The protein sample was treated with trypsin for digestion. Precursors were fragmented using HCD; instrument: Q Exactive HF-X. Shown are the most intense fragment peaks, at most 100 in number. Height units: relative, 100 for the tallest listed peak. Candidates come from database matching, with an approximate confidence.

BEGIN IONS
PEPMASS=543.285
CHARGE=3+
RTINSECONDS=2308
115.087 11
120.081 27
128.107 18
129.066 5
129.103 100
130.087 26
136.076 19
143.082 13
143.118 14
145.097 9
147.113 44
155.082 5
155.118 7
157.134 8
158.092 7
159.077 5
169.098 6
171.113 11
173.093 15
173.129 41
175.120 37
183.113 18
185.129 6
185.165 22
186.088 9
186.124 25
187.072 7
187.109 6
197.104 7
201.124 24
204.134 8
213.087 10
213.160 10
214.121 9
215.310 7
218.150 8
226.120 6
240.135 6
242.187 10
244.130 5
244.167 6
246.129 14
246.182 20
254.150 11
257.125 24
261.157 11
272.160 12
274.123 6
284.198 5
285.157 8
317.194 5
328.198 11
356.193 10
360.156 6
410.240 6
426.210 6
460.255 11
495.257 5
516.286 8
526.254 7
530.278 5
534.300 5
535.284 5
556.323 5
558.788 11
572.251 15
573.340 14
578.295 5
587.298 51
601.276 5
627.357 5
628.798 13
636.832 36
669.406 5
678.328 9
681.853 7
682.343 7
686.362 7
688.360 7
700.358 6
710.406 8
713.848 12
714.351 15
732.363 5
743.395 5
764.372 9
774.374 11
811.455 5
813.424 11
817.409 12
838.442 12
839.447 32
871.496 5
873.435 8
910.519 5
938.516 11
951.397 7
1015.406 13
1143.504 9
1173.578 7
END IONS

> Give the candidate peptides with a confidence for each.
AANVVGGGGKEDLGIDR 0.99

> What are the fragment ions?
  115.09 a2
  143.08 b2
  158.09 y1-NH3
  175.12 y1
  214.12 int(VGG)
  257.13 b3
  284.20 int(LGI)
  285.16 int(ANV)
  328.20 a4
  356.19 b4
  460.26 y4
  495.26 b6-NH3
  530.28 y10²⁺
  558.79 y11²⁺
  573.34 y5
  578.30 y12-H2O²⁺
  587.30 y12²⁺
  636.83 y13²⁺
  686.36 y14²⁺
  688.36 y6
  743.40 y15²⁺
  811.46 b10
  817.41 y7
  1173.58 y12

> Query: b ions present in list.
b2, b3, b4 and b10.